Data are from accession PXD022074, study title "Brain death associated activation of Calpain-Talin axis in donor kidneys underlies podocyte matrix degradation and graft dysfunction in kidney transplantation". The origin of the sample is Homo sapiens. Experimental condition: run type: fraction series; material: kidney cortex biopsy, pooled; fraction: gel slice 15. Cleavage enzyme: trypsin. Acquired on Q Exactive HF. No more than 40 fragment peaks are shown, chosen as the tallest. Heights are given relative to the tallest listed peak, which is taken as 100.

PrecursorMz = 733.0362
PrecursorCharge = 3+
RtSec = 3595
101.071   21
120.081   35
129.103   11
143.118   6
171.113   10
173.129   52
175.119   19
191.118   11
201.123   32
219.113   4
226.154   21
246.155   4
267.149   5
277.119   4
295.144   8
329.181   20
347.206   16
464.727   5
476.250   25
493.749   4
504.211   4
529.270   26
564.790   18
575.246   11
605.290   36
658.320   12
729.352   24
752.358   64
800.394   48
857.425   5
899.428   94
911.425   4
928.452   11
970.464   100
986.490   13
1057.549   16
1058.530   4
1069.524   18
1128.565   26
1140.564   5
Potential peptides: {"TVQPKPDYGAAVAFFEETAR": "99%"}
Modified residues: none
Precursor mass error: +0.7 ppm
Matched intensity: 87%
Species: Homo sapiens
Order not shown by the fragments: T1-V2, P4-G9
Assigned peaks: imm. Q 101.071, imm. F 120.081, internal-AV-CO 143.118, internal-AV 171.113, a2 173.129, y1 175.119, internal-AF-CO 191.118, b2 201.123, internal-AF 219.113, internal-PK 226.154, y2 246.155, internal-FF-CO 267.149, internal-FE 277.119, internal-FF 295.144, b3 329.181, y3 347.206, y4 476.250, b9 2+ 493.749, internal-PDYGA 504.211, b10 2+ 529.270, b11 2+ 564.790, internal-PDYGAA 575.246, y5 605.290, internal-PKPDYG 658.320, y6 752.358, y7 899.428, y8 970.464, b9 986.490, b10 1057.549, y9 1069.524, b11 1128.565, y10 1140.564